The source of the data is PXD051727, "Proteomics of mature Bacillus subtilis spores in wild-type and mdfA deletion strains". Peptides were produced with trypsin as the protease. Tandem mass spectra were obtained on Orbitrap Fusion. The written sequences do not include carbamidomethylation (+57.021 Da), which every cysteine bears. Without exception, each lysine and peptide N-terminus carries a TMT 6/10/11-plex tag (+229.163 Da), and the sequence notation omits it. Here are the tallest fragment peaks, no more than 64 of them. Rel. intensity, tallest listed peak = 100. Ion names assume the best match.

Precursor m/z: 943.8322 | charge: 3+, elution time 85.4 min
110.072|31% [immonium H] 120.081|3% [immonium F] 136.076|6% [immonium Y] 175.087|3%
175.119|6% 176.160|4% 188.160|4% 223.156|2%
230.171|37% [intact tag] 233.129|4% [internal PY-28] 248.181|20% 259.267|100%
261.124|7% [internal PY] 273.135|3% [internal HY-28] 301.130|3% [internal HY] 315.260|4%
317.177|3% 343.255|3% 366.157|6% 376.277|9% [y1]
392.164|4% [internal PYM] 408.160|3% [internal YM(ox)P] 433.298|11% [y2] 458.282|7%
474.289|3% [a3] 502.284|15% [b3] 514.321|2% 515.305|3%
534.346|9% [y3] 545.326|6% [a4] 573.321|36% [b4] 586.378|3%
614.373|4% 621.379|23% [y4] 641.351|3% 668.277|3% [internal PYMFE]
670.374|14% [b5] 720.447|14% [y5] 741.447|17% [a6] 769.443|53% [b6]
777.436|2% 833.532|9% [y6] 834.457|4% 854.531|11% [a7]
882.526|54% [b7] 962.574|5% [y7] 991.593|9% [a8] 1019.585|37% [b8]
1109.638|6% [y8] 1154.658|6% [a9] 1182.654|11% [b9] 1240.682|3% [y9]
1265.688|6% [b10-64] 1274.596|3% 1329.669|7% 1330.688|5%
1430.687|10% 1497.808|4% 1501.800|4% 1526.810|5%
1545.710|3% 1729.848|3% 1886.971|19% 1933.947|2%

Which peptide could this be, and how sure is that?
SGQAPVIHYM(ox)PYMFELVSTGK (confidence 98%)